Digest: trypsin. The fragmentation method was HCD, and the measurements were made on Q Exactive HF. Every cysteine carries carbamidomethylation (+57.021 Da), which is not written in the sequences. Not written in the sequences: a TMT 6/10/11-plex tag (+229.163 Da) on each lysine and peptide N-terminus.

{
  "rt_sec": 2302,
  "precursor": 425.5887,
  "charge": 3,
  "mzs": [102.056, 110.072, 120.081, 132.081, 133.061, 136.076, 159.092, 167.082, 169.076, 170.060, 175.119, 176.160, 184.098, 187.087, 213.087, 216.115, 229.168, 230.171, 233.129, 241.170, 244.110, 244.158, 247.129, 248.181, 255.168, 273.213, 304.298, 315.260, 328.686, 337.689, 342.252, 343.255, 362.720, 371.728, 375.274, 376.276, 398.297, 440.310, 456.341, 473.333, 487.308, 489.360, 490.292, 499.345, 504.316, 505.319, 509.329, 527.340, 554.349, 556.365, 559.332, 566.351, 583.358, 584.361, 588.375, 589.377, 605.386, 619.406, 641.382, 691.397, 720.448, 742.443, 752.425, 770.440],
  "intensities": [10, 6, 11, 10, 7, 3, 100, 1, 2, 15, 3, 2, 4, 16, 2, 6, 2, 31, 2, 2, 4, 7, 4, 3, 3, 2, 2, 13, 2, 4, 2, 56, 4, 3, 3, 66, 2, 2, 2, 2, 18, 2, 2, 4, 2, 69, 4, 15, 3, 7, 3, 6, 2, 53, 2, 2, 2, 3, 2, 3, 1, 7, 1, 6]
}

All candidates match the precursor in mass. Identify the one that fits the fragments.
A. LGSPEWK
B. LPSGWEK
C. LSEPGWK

Candidate B.

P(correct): 0.99
Peak labels:
ion	m/z
immonium E	102.056
immonium W	159.092
int GW-CO	216.115
whole tag	230.171
int GW	244.110
y2-H2O(2+)	244.158
a1	315.260
y3-NH3(2+)	337.689
b1	343.255
y1	376.276
b2	440.310
y2-H2O	487.308
a3	499.345
y2	505.319
b3-H2O	509.329
b3	527.340
a4	556.365
b4-H2O	566.351
b4	584.361
y3	691.397
a5	742.443
b5-H2O	752.425
b5	770.440